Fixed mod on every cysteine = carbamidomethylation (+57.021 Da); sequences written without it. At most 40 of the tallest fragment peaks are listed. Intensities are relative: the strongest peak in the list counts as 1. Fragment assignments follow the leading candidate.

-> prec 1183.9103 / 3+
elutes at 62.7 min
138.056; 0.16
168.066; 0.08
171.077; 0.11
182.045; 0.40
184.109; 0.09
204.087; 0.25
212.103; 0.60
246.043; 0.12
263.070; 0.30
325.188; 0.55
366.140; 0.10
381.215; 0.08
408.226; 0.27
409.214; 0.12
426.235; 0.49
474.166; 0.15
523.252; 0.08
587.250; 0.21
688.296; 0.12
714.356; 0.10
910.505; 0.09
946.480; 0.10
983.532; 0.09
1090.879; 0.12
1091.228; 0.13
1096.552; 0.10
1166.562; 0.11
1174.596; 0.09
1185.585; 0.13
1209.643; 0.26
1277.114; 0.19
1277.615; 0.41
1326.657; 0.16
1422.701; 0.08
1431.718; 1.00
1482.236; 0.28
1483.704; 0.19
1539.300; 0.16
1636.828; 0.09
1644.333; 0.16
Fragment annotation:
| m/z | ion |
|---|---|
| 714.356 | y7 |
| 983.532 | y9 |
| 1209.643 | y11 |
| 1277.114 | y23++ |
| 1326.657 | y24++ |
| 1431.718 | y26++ |
| 1482.236 | y27++ |
| 1644.333 | y30++ |
| 1096.552 | y30+++ |
| 263.070 | b2 |
| 474.166 | b4 |
| 587.250 | b5 |
| 688.296 | b6 |
| 1422.701 | y26-H2O++ |
| 523.252 | b5-CH4SO |
| 325.188 | PNL internal |
| 426.235 | PNLT internal |
| 1277.615 | y23++ M+1 |
Rank 1: DM[Oxidation]PNLTPLVGLEELEMSGNHFPEIRPGSFHGL (90%)
Mods: oxidation on M2
Calculated mass: 3548.7068 Da
Precursor error: +0.6 ppm
Intensity explained: 57%
Protein match: Leucine-rich repeat-containing protein 4 (LRRC4, Q9HBW1)
Protein positions: 210-241
Protein's organism: Homo sapiens
Measured neutral mass: 3548.709 Da
Residues the ladder does not order: D1-M2, P3-N4, P7-L8, G10-F21, P22-E23, I24-R25, P26-L32

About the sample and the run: The sample was obtained from Homo sapiens. Fragmentation: HCD.